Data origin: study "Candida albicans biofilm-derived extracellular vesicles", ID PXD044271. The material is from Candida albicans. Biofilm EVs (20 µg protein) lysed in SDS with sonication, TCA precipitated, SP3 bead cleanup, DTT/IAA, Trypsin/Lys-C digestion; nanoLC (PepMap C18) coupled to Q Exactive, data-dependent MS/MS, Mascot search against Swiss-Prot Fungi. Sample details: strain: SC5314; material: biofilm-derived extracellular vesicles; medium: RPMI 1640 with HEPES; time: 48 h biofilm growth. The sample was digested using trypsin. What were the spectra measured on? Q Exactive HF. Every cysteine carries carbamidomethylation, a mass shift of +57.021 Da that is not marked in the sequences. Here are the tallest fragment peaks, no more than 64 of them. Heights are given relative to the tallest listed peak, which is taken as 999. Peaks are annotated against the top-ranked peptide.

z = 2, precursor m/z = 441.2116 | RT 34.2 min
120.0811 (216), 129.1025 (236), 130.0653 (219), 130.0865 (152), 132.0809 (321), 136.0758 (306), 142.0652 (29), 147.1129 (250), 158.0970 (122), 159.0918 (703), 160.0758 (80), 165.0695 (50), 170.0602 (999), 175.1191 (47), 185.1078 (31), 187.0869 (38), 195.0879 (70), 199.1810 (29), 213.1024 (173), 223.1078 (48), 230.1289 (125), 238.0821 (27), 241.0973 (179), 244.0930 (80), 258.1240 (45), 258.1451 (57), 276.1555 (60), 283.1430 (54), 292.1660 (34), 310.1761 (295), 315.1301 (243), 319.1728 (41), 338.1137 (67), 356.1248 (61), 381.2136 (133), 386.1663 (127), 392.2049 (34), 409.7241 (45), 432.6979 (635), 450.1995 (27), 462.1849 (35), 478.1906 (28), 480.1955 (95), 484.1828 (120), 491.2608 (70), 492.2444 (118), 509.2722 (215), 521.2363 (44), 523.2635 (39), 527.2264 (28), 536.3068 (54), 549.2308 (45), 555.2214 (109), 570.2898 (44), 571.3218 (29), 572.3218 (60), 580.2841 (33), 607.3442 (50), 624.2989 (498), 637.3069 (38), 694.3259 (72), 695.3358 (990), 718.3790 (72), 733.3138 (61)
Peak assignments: y1 147.1129; y2 310.1761; y3 381.2136; y4 509.2722; y5 624.2989; y6 695.3358; b2 258.1240; y1-H2O 129.1025; y1-NH3 130.0865; y2-H2O 292.1660; y4-H2O 491.2608; y4-NH3 492.2444; b4-NH3 484.1828; b5-NH3 555.2214; a2 230.1289; prec-NH3^2+ 432.6979; int(DQ) 244.0930; int(ADQ) 315.1301; int(ADQA) 386.1663; int(DQAY) 478.1906; immonium Y 136.0758; immonium W 159.0918
First choice: WADQAYK (0.99)
Formula: C41H56N10O12
Calculated monoisotopic mass: 880.4079 Da
Mass error: +0.8 ppm
Bond coverage: 6 of 6
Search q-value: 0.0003
Source protein: Small ribosomal subunit protein uS12 (RPS23A, A0A1D8PDU3)
Position in protein: 24-30
Observed mass: 880.409 Da